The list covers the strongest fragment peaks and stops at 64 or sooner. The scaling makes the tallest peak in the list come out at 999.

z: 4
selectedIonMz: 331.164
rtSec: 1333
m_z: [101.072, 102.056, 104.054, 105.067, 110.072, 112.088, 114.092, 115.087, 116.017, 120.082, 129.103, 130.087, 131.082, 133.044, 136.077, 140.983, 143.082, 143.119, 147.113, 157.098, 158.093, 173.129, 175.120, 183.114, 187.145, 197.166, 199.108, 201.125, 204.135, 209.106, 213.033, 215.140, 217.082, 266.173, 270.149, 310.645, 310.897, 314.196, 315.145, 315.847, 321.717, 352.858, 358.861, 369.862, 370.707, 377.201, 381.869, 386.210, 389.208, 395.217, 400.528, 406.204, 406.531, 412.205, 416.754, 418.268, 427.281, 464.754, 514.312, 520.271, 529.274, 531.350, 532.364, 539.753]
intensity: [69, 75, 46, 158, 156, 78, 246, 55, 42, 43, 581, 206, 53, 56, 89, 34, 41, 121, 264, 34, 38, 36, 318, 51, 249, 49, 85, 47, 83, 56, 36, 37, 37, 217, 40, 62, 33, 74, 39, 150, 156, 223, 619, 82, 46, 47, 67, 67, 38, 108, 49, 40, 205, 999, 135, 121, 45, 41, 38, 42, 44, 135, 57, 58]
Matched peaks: 102.056 (immonium E); 112.088 (immonium R-NH3); 133.044 (immonium C(cam)); 158.093 (y1-NH3); 175.120 (y1); 266.173 (y4²⁺); 314.196 (y2-NH3); 315.847 (y7³⁺); 358.861 (y8³⁺); 386.210 (y6-H2O²⁺); 395.217 (y6²⁺); 412.205 (y9³⁺); 427.281 (y3-NH3); 464.754 (y7-NH3²⁺); 514.312 (y4-NH3); 529.274 (y8-NH3²⁺)
Top candidate: SC[+57.0215]EREESLRR (0.99)
Chemical formula: C50H88N20O20S | Explained intensity: 39% | Backbone bonds with an ion: 6 of 9 | Source protein: Uncharacterized protein MISP3 (MISP3, Q96FF7) | Taxon: Homo sapiens | Order not shown by the fragments: S7-R9

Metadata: This one is from Homo sapiens. Sample conditions: material: colorectal tissue, microdissected cells (FFPE); clinical group: adenoma. Digestion: trypsin. Fragmentation was done with HCD.